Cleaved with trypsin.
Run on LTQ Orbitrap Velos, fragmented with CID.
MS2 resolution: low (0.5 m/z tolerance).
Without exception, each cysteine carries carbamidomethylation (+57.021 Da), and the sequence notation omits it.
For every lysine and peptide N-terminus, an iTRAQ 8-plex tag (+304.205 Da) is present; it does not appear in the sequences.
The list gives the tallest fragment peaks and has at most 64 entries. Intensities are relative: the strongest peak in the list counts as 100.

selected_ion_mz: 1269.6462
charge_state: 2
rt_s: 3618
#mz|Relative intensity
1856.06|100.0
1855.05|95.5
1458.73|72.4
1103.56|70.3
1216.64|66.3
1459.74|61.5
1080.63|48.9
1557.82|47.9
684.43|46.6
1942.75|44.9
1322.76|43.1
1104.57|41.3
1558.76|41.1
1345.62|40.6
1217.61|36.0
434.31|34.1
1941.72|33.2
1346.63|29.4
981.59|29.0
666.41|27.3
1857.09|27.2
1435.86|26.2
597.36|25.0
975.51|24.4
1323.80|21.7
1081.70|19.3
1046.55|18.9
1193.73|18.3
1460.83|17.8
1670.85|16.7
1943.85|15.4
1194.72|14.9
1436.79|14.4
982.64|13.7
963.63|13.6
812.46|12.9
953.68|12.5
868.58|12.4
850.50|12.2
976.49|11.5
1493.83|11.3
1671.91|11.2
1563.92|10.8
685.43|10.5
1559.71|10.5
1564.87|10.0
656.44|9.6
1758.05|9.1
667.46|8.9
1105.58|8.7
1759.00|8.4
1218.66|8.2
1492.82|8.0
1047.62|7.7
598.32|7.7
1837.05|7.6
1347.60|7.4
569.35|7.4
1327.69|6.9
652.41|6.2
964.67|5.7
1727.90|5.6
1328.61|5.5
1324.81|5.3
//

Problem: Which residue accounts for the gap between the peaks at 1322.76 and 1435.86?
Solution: For a gap of 113.10, the match is leucine or isoleucine (L/I), with residue mass 113.08.

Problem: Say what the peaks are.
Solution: 652.41 = y6+ | 812.46 = y7+ +C | 975.51 = y8+ +Y | 1046.55 = y9+ +A | 1103.56 = y10+ +G | 1216.64 = y11+ +L | 1345.62 = y12+ +E | 1458.73 = y13+ +L | 1557.82 = y14+ +V | 1670.85 = y15+ +L | 1758.05 = y16+ +S | 1855.05 = y17+ +P | 434.31 = b1+ +E | 597.36 = b2+ +Y | 684.43 = b3+ +S | 868.58 = b5+ +PS | 981.59 = b6+ +L | 1080.63 = b7+ +V | 1193.73 = b8+ +L | 1322.76 = b9+ +E | 1435.86 = b10+ +L | 1492.82 = b11+ +G | 1563.92 = b12+ +A | 1327.69 = y12-H2O+ | 1837.05 = y17-H2O+ | 666.41 = b3-H2O+ | 850.50 = b5-H2O+ | 963.63 = b6-H2O+ | 569.35 = a2+ | 656.44 = a3+ | 953.68 = a6+ | 598.32 = b2+ iso1 | 667.46 = b3-H2O+ iso1 | 685.43 = b3+ iso1 | 964.67 = b6-H2O+ iso1 | 976.49 = y8+ iso1 | 982.64 = b6+ iso1 | 1047.62 = y9+ iso1 | 1081.70 = b7+ iso1 | 1104.57 = y10+ iso1 | 1194.72 = b8+ iso1 | 1217.61 = y11+ iso1 | 1323.80 = b9+ iso1 | 1346.63 = y12+ iso1 | 1436.79 = b10+ iso1 | 1459.74 = y13+ iso1 | 1558.76 = y14+ iso1 | 1564.87 = b12+ iso1 | 1671.91 = y15+ iso1 | 1759.00 = y16+ iso1 | 1856.06 = y17+ iso1

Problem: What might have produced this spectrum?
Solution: EYSPSLVLELGAYCGYSAVR (secure)

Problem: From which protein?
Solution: Catechol O-methyltransferase (Comt, P22734, Rattus norvegicus), residues 99 to 118.

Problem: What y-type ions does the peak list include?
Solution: y6, y7, y8, y9, y10, y11, y12, y13, y14, y15, y16 and y17.

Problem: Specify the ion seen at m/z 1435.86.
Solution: At m/z 1435.86 the ion is b10+, which denotes the first 10 residues (EYSPSLVLEL), charge 1+.